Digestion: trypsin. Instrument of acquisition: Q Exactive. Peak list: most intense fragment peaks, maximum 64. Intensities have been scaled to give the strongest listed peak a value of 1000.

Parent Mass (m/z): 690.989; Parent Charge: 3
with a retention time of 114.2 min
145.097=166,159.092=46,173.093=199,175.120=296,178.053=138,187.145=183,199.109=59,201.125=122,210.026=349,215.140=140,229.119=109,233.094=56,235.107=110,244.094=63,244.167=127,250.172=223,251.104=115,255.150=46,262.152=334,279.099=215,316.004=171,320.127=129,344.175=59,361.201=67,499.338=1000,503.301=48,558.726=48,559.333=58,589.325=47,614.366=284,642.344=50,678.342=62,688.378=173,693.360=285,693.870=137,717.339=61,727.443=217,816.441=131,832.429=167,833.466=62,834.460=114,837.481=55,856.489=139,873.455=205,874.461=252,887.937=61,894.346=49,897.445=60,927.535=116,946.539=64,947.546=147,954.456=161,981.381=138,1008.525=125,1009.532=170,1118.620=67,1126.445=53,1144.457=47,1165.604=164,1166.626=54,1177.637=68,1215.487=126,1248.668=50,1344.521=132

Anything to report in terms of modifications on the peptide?
None to report.

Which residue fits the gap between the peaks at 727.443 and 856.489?
Observed 129.046, residue mass 129.043, matched to glutamate (E).

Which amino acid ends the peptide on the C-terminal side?
Arginine [R].

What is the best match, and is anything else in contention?
YDEFMHASYAELDPVKR
Certainty: secure, 99%

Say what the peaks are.
mz,ion
175.120,y1
499.338,y4
250.172,y4(2+)
614.366,y5
727.443,y6
856.489,y7
927.535,y8
1177.637,y10
589.325,y10(2+)
1248.668,y11
693.360,y12(2+)
832.429,y14(2+)
954.456,y16(2+)
279.099,b2
894.346,b7
981.381,b8
1144.457,b9
1215.487,b10
1344.521,b11
887.937,y15-H2O(2+)
1126.445,b9-H2O
251.104,a2
201.125,int(LD-CO)
229.119,int(LD)
235.107,int(YA)